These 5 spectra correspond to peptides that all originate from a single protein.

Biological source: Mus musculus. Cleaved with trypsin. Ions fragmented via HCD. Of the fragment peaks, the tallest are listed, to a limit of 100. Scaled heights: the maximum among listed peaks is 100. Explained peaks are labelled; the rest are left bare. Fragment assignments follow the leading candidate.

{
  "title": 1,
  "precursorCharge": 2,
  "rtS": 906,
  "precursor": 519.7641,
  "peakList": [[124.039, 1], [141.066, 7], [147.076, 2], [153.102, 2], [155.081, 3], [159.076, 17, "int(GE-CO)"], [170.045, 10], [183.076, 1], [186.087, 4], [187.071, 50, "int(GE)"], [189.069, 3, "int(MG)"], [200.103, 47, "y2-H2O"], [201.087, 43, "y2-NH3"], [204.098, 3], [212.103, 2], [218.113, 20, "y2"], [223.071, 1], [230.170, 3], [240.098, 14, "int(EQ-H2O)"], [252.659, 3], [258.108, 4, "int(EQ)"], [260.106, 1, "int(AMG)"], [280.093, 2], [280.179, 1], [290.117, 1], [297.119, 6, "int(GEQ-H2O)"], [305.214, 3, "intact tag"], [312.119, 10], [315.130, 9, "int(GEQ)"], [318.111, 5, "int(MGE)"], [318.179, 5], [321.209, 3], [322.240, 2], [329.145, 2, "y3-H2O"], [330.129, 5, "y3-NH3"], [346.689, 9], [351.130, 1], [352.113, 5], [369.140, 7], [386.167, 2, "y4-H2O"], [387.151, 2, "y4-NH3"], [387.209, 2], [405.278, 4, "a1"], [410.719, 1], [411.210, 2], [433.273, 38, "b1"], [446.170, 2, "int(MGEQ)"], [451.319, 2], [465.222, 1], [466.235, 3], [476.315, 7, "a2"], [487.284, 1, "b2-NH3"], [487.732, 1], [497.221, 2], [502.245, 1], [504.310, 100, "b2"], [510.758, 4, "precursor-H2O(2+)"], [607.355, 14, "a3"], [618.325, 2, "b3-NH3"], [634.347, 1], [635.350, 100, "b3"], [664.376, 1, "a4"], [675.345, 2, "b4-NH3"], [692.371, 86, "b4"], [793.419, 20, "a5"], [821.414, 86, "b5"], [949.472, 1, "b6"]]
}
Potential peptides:
1) [TMTpro]-QAMGEQA	99%

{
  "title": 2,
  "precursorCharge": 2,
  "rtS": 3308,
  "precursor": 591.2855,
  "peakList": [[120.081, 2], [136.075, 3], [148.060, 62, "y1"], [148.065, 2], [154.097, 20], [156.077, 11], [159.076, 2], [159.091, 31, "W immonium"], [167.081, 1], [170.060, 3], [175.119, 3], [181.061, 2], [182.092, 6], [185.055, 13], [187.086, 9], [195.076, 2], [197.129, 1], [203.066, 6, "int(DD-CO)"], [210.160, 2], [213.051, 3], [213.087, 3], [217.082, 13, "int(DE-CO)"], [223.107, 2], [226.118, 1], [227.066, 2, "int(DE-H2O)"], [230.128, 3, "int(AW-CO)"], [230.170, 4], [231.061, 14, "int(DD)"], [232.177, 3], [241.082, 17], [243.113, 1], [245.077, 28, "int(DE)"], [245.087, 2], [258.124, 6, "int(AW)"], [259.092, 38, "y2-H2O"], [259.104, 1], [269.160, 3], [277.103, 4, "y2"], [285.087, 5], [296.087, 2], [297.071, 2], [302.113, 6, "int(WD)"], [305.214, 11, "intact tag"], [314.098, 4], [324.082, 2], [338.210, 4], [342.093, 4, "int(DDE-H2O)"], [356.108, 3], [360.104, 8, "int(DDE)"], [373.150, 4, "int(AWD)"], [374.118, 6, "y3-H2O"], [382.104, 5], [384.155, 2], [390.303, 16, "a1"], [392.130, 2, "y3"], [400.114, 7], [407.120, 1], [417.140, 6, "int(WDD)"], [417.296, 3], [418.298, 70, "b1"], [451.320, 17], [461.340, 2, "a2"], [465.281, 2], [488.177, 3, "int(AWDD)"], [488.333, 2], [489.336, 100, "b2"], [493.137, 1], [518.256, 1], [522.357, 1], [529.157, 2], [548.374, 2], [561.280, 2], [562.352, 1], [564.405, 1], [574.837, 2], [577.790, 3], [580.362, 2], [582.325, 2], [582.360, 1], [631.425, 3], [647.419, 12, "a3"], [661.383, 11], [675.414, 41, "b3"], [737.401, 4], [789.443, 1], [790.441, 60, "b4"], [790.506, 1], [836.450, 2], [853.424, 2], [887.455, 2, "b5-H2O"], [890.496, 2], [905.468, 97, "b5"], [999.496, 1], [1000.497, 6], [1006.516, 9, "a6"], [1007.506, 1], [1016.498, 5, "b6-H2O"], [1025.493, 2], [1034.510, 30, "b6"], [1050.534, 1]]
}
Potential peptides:
1) [TMTpro]-IAWDDEE	98%

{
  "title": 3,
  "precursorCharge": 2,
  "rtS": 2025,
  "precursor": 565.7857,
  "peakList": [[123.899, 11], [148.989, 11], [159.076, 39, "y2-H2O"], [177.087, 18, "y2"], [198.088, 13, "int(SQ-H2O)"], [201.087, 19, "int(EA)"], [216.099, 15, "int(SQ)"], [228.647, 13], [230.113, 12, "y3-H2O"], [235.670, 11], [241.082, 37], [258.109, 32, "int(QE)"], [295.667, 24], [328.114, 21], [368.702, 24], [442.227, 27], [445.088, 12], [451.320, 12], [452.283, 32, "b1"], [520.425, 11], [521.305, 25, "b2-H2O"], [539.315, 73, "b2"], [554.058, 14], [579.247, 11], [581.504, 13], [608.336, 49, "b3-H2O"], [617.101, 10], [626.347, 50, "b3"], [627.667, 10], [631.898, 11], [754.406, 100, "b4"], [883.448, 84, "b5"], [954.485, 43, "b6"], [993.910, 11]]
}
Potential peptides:
1) [TMTpro]-FSSQEAAS	99%

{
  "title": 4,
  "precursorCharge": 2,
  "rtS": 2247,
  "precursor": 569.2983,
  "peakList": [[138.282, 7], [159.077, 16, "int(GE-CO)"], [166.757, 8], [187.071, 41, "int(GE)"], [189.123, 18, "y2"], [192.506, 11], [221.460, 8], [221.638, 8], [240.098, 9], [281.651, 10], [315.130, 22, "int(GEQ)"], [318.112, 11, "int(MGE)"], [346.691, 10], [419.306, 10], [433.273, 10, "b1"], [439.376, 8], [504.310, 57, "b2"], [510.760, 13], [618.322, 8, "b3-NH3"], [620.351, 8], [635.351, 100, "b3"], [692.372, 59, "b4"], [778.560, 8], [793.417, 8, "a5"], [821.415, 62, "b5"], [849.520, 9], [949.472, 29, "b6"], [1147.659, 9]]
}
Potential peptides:
1) [TMTpro]-QAMGEQAV	99%

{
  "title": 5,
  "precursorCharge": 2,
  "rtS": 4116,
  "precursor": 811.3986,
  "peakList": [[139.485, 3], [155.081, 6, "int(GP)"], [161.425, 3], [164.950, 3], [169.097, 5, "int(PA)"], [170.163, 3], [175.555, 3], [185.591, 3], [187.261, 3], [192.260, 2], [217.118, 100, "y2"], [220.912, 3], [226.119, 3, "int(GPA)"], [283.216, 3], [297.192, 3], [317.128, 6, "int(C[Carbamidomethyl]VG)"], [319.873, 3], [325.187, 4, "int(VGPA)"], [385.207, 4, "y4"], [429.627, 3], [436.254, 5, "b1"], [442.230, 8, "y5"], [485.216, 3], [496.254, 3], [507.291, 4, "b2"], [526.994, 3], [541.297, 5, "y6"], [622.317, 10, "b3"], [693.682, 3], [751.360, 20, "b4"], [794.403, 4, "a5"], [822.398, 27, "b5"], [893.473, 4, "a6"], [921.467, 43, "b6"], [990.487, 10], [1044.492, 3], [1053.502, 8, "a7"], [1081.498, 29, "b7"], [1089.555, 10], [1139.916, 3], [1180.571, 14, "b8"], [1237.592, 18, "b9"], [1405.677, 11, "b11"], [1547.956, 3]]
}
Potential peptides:
1) [TMTpro]-MADEAVC[Carbamidomethyl]VGPAPT	99%

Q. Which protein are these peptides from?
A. Propionyl-CoA carboxylase alpha chain, mitochondrial (Pcca, Q91ZA3).

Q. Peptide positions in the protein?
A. MADEAVCVGPAPT (101-113), IAWDDEE (227-233), FSSQEAAS (240-247), QAMGEQA (310-316), QAMGEQAV (310-317).

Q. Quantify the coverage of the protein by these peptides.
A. 5%, that is 36 of 724 residues.